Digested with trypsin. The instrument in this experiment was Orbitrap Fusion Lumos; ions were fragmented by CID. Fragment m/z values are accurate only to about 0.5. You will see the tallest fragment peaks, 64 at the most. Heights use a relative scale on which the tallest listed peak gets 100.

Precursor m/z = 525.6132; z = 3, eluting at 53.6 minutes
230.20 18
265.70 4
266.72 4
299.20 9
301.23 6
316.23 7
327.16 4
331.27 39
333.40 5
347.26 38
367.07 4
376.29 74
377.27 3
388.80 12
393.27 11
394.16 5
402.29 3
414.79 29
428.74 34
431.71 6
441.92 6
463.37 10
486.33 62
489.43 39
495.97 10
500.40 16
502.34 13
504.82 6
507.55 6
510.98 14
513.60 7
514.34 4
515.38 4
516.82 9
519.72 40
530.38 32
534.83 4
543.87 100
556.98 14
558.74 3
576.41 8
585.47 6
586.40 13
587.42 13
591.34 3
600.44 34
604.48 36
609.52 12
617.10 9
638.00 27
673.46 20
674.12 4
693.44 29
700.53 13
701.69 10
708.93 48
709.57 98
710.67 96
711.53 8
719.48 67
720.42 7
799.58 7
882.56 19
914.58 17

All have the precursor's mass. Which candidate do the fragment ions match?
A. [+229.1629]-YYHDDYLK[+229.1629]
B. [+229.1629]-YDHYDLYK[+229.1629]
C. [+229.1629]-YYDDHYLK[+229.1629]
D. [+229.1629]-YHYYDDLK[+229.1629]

Chosen: D ([+229.1629]-YHYYDDLK[+229.1629]). Matched b and y ions by option: 11 for A, 5 for B, 7 for C and 16 for D.

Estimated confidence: firm
Fragment annotation: b6^2 (543.87); y1 (376.29); y4 (719.48); b5^2 (486.33); prec-H2O^3 (519.72); y2 (489.43); b3^2 (347.26); y3 (604.48); b4^2 (428.74); b7^2 (600.44); b2 (530.38); b3 (693.44); y5 (882.56); y3-H2O (586.40); a2 (502.34); b1 (393.27); y4 M+1 (720.42); y5^2 (441.92); b6-H2O^2 (534.83); b2^2 (265.70); y6-H2O^2 (514.34); y1 M+1 (377.27)